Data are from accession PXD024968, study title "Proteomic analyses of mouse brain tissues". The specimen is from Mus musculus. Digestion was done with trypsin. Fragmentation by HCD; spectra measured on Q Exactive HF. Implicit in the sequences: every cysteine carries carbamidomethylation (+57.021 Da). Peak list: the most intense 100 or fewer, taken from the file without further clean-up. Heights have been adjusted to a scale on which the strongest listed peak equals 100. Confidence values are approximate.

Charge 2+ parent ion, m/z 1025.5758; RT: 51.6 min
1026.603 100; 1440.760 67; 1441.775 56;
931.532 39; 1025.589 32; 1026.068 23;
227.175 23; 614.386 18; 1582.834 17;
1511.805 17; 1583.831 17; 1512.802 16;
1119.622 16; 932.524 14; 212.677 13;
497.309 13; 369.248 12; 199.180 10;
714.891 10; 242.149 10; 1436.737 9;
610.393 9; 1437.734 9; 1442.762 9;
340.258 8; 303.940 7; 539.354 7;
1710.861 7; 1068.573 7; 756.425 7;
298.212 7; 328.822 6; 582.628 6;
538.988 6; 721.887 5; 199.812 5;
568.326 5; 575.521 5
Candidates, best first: {"LLLQAAPQFHPGYPLKEK": "90%"}
PTMs: none
Chemical formula: C98H152N24O24
Precursor error: -2.0 ppm
Cleavages seen: 8 of 17
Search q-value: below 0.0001
Protein: Titin (Ttn, A2ASS6)
Species: Mus musculus
Fragment ions: 199.180: a2 | 227.175: b2 | 242.149: int LQ | 340.258: b3 | 539.354: b5 | 610.393: b6 | 614.386: y5 | 931.532: y8 | 1068.573: y9 | 1119.622: b10 | 1440.760: y12 | 1441.775: y12 13C | 1511.805: y13 | 1512.802: y13 13C | 1582.834: y14 | 1583.831: y14 13C | 1710.861: y15